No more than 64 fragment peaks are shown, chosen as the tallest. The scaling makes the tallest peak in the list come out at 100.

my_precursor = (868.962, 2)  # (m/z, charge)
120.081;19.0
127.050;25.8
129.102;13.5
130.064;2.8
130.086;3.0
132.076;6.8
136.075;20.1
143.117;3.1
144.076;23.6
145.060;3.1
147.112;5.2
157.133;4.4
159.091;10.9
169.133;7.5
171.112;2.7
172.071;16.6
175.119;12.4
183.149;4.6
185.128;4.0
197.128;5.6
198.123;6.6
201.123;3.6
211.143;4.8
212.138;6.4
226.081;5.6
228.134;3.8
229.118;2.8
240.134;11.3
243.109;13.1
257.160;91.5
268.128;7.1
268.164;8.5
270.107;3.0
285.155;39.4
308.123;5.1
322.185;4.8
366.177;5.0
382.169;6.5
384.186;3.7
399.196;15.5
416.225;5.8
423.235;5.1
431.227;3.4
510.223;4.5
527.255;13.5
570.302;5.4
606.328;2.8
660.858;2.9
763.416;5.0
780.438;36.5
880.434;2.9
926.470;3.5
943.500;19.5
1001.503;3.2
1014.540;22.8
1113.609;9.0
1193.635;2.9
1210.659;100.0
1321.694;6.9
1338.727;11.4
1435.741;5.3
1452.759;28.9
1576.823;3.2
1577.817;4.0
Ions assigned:
  175.119 y1
  322.185 y2
  423.235 y3
  570.302 y4
  780.438 y6
  943.500 y7
  1014.540 y8
  1113.609 y9
  1210.659 y10
  1338.727 y11
  1452.759 y12
  172.071 b1
  285.155 b2
  399.196 b3
  527.255 b4
  763.416 y6-NH3
  926.470 y7-NH3
  1193.635 y10-NH3
  1321.694 y11-NH3
  660.858 y11-H2O++
  1435.741 y12-NH3
  268.128 b2-NH3
  382.169 b3-NH3
  144.076 a1
  257.160 a2
  143.117 int(VA-CO)
  169.133 int(PV-CO)
  171.112 int(VA)
  183.149 int(PI-CO)
  197.128 int(PV)
  211.143 int(PI)
  228.134 int(IN)
  243.109 int(NQ)
  268.164 int(PVA)
  431.227 int(PVAY)
  606.328 int(PIFTF)
  120.081 immonium F
  136.075 immonium Y
Possible peptides: {"[Carbamidomethyl]-NINQPVAYPIFTFR": "likely"}
Precursor neutral mass: 1735.909 Da

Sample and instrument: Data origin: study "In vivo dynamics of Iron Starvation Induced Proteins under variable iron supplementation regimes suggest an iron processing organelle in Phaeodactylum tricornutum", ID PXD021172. The material is from Phaeodactylum tricornutum. Sample details: material: cells. enzyme=trypsin. Instrument = Q Exactive Plus.